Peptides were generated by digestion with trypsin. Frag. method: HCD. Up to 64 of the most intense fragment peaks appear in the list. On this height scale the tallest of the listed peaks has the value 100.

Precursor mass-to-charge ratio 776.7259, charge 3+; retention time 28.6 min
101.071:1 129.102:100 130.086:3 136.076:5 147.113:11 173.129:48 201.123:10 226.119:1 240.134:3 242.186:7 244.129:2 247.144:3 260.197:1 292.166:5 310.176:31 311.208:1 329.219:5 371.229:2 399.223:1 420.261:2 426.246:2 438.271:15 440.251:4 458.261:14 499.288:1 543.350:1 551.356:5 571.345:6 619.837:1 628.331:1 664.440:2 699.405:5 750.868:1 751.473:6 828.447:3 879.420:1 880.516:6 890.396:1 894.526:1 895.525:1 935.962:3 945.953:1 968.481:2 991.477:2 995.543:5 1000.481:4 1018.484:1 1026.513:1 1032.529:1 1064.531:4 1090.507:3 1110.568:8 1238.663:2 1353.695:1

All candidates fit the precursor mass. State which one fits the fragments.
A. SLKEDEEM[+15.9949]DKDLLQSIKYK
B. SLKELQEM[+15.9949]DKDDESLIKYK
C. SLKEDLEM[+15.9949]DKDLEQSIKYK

The answer is B, SLKELQEM[+15.9949]DKDDESLIKYK. Number of matched b and y ions: 11 for A, 25 for B and 11 for C.

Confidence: almost certain
Identified fragments: 101.071 -> immonium Q | 129.102 -> y1-H2O | 130.086 -> y1-NH3 | 136.076 -> immonium Y | 147.113 -> y1 | 173.129 -> a2 | 201.123 -> b2 | 242.186 -> LK internal | 244.129 -> DK internal | 292.166 -> y2-H2O | 310.176 -> y2 | 311.208 -> b3-H2O | 329.219 -> b3 | 371.229 -> LKE internal | 420.261 -> y3-H2O | 438.271 -> y3 | 440.251 -> b4-H2O | 458.261 -> b4 | 499.288 -> KELQ internal | 543.350 -> a5 | 551.356 -> y4 | 571.345 -> b5 | 619.837 -> y10++ | 664.440 -> y5 | 699.405 -> b6 | 750.868 -> y12++ | 751.473 -> y6 | 828.447 -> b7 | 879.420 -> y14++ | 880.516 -> y7 | 935.962 -> y15++ | 945.953 -> b16++ | 968.481 -> y16-CH4SO++ | 991.477 -> y16-H2O++ | 995.543 -> y8 | 1000.481 -> y16++ | 1026.513 -> b9-CH4SO | 1032.529 -> y17-CH4SO++ | 1064.531 -> y17++ | 1090.507 -> b9 | 1110.568 -> y9 | 1238.663 -> y10 | 1353.695 -> y11